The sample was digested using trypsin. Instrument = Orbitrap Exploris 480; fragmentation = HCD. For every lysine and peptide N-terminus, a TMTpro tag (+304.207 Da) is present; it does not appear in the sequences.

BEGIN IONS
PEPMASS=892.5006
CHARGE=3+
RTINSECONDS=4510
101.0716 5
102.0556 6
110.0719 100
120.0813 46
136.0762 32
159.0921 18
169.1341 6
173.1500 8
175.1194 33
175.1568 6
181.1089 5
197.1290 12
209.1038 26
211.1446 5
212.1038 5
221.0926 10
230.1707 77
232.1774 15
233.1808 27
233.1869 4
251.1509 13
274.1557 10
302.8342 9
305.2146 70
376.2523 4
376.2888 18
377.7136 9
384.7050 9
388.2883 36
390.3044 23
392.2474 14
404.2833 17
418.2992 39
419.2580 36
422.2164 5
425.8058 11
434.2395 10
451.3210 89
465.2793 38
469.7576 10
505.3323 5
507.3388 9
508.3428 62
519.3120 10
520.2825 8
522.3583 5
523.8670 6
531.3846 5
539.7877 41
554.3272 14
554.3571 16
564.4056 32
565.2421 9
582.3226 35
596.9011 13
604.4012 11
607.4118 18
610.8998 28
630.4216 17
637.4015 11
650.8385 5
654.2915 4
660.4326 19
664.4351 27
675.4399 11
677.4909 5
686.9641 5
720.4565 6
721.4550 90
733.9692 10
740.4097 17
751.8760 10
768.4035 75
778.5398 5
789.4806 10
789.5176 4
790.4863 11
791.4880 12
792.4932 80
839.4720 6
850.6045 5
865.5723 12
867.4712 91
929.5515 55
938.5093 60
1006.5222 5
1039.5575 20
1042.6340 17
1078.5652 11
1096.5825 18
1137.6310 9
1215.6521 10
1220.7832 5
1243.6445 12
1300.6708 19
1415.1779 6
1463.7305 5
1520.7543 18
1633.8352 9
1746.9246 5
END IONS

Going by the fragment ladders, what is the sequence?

From precursor m/z 892.5006 and charge 3+, the neutral mass comes to 2674.480 Da.

From the C-terminus, the y series, with water plus one proton (19.018) as its origin:
y1 451.3210: +432.3032 = K(+304.21)
y2 508.3428: +57.0218 = G
y3 607.4118: +99.0690 = V
y4 664.4351: +57.0233 = G
y5 721.4550: +57.0199 = G
y6 792.4932: +71.0382 = A
y7 929.5515: +137.0583 = H
y8 1042.6340: +113.0825 = L/I
Between the last y ion and the whole peptide (MH+): 1632.85 = a gap of unknown composition

Beginning at a proton (1.007), read the b ions from the N-terminus:
b1 419.2580: +418.2507 = N with the terminal +304.21
b2 582.3226: +163.0646 = Y
b3 768.4035: +186.0809 = W
b4 867.4712: +99.0677 = V
b5 938.5093: +71.0381 = A
b6 1039.5575: +101.0482 = T
b7 1096.5825: +57.0250 = G
b8 1243.6445: +147.0620 = F
b9 1300.6708: +57.0263 = G
b10 1463.7305: +163.0597 = Y
b11 1520.7543: +57.0238 = G
b12 1633.8352: +113.0809 = L/I
b13 1746.9246: +113.0894 = L/I

The spectrum is assigned to NYWVATGFGYGIIHAGGVGK, calculated mass 2674.452 Da. Note that the steps do not separate L from I.

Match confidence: 0.90
Annotation:
Imm-H: 110.07
Imm-F: 120.08
Imm-Y: 136.08
Imm-W: 159.09
int. HA-CO: 181.11
int. HA: 209.10
int. GY: 221.09
int. IH: 251.15
intact tag: 305.21
b1: 419.26
y1: 451.32
y7²⁺: 465.28
y2: 508.34
a2: 554.33
b2: 582.32
y3: 607.41
y4: 664.44
y5: 721.46
a3: 740.41
b3: 768.40
y6: 792.49
a4: 839.47
b4: 867.47
y7: 929.55
b5: 938.51
b16²⁺: 1006.52
b6: 1039.56
y8: 1042.63
b7-H2O: 1078.57
b7: 1096.58
a8: 1215.65
b8: 1243.64
b9: 1300.67
b10: 1463.73
b11: 1520.75
b12: 1633.84
b13: 1746.92